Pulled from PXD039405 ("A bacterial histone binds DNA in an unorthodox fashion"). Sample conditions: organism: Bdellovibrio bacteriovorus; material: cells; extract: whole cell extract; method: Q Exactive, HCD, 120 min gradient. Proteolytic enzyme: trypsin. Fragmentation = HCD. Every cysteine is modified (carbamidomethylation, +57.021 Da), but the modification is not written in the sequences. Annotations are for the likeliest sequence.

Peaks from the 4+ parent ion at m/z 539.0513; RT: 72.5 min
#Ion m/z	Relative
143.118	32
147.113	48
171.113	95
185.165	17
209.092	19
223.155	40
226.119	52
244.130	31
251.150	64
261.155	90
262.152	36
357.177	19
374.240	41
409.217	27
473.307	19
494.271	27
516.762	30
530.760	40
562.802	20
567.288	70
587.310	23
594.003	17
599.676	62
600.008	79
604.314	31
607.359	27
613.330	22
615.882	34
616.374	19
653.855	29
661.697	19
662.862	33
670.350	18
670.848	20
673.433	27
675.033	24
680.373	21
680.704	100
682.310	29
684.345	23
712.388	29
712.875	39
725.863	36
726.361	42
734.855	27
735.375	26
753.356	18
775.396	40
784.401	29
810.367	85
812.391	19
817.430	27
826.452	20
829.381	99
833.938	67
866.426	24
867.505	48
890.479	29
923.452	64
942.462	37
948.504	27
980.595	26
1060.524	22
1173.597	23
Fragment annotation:
* 147.113 = y1 +K
* 261.155 = y2 +N
* 374.240 = y3 +I
* 473.307 = y4 +V
* 867.505 = y8
* 980.595 = y9 +L
* 599.676 = y16+++
* 661.697 = y18+++ +AD
* 680.704 = y19+++ +G
* 171.113 = b2 +LG
* 357.177 = b4 +AD
* 923.452 = b9
* 1173.597 = b11 +IH
* 587.310 = b11++
* 890.479 = b17++
* 244.130 = y2-NH3
* 607.359 = y11-NH3++
* 143.118 = a2
* 409.217 = int. LGHT
* 567.288 = int. PTRPD
* 680.373 = int. PTRPDI
* 600.008 = y16+++ 13C
Possible identities:
- LGADPTRPDIHLGHTVVINK [0.75]
- LGADPTRPDIHIGHTVVINK [0.10]
- LGADPTRPDIHIGHTVVLNK [0.10]
Precursor neutral mass: 2152.176 Da